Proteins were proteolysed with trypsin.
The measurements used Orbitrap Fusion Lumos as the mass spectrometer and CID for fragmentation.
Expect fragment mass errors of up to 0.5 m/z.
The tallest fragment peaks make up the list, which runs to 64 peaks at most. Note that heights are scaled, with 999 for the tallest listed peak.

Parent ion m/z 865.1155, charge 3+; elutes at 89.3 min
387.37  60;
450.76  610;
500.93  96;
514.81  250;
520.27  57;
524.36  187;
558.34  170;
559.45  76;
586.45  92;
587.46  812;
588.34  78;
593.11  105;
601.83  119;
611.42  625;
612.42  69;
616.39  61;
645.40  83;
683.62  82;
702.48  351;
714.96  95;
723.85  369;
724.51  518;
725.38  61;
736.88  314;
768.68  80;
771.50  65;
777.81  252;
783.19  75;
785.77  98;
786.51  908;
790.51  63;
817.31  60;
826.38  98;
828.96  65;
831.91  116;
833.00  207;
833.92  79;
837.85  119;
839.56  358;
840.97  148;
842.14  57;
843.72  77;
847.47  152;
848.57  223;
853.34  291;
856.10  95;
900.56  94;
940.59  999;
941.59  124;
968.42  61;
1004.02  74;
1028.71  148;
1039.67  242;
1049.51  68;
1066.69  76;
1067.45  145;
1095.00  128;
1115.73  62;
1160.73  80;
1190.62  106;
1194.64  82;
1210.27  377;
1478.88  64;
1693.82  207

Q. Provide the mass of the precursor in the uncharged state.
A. The expression (m/z − 1.00728) × 3 evaluates to 2592.325 Da.

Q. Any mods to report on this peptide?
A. Yes, the peptide has a TMT 6/10/11-plex tag on the N-terminus, a TMT 6/10/11-plex tag on K1 and trioxidation on C11.

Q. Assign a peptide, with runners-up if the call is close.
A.
- [TMT6plex]-K[TMT6plex]PTDGASSSNC[Trioxidation]VTDISHLVR, 90%

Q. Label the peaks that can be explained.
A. 940.59 y8, 587.46 b1, 611.42 y5, 450.76 b4^2, 724.51 y6, 1210.27 b19^2, 839.56 y7, 702.48 b10^2, 777.81 b11^2, 514.81 b6^2, 1039.67 y9, 1693.82 y16, 524.36 y4, 558.34 b7^2, 847.47 y16^2, 1028.71 b6, 1095.00 b17-18^2, 941.59 y8+i, 601.83 b8^2, 1190.62 y10, 900.56 b4, 645.40 b9^2, 1160.73 b18^2, 588.34 b1+i, 1004.02 y19^2, 612.42 y5+i, 1478.88 y13, 1115.73 b7, 725.38 y6+i, 387.37 y3, 520.27 y9^2

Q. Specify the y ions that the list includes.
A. y3, y4, y5, y6, y7, y8, y9, y10, y13, y16 and y19.

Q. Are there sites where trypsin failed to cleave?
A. Zero missed sites.

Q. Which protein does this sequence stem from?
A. Nuclear autoantigenic sperm protein (NASP, P49321), residues 698 to 717.

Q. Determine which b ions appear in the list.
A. b1, b4, b6, b7, b8, b9, b10, b11, b18 and b19.